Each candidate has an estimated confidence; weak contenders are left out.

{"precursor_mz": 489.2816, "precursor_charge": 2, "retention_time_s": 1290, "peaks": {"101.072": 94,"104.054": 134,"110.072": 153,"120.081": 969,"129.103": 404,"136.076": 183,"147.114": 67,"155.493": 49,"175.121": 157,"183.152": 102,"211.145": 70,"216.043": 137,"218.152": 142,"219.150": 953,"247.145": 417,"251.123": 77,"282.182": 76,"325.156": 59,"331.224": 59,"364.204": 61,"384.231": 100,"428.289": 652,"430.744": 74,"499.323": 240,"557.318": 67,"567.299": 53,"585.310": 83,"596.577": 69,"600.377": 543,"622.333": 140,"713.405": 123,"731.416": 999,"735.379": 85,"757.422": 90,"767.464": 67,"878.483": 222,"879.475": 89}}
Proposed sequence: VFMTAPLAK
ID confidence: very strong, 99%
Modified residues: none; Theoretical neutral mass: 976.5416 Da; Precursor error: +7.2 ppm; Explained intensity: 77%; Bond coverage: 7 of 8; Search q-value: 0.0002; Species: Acididesulfobacillus acetoxydans; Stretches of unproven order: P6-L7
Peaks accounted for: y7 = 731.416; immonium F = 120.081; a2 = 219.150; y4 = 428.289; y6 = 600.377; b2 = 247.145; y1-H2O = 129.103; y5 = 499.323; y8 = 878.483; y2 = 218.152; immonium M = 104.054; y7-H2O = 713.405; internal PL-CO = 183.152; internal APL = 282.182; y8-H2O++ = 430.744; internal PL = 211.145; y1 = 147.114

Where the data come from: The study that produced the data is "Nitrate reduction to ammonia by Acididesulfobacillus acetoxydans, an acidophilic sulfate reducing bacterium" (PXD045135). Species of origin: Acididesulfobacillus acetoxydans. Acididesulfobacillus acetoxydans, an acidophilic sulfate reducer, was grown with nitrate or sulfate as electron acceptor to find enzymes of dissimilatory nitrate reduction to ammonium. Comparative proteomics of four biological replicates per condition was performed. The protein sample was treated with trypsin for digestion. MS/MS on Orbitrap Exploris 480, fragmentation by HCD.